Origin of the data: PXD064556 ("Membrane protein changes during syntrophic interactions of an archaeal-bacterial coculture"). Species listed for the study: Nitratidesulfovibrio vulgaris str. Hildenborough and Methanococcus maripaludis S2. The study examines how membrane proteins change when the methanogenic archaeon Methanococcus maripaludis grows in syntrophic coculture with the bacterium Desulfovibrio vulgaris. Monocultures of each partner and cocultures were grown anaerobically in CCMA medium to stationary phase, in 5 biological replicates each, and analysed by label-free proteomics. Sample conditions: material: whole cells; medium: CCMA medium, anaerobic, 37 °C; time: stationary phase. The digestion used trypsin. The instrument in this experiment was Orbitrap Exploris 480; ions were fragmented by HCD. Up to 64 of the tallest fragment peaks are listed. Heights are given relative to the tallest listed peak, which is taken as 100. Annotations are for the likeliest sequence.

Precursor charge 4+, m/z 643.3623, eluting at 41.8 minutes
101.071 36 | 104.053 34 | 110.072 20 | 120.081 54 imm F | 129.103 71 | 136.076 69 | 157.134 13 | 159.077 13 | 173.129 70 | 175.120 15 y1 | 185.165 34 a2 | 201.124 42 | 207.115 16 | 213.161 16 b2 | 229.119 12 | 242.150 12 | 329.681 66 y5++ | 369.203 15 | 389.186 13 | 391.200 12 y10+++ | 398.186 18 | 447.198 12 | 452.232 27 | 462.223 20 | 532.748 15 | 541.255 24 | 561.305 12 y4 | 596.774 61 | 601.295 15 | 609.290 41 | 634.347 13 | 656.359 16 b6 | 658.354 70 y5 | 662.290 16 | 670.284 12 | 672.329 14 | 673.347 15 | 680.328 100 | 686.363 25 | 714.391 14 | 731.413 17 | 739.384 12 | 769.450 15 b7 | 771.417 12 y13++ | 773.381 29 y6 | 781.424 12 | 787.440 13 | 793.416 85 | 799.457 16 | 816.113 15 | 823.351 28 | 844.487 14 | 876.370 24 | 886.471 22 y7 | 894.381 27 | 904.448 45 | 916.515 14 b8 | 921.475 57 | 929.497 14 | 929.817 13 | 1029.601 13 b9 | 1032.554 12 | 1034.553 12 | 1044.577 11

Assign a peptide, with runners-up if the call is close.
IVEAKDIFLKELEGVIDPEEKR
Confidence in the match: 99%
Alternatives: none found

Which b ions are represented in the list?
b2, b6, b7, b8 and b9.

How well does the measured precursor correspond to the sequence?
m/z calculated: 643.3574. Resulting error: +7.7 ppm.

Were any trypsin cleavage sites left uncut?
Total missed: 3 (after K5, K10 and K21).

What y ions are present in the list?
y1, y4, y5, y6, y7, y10 and y13.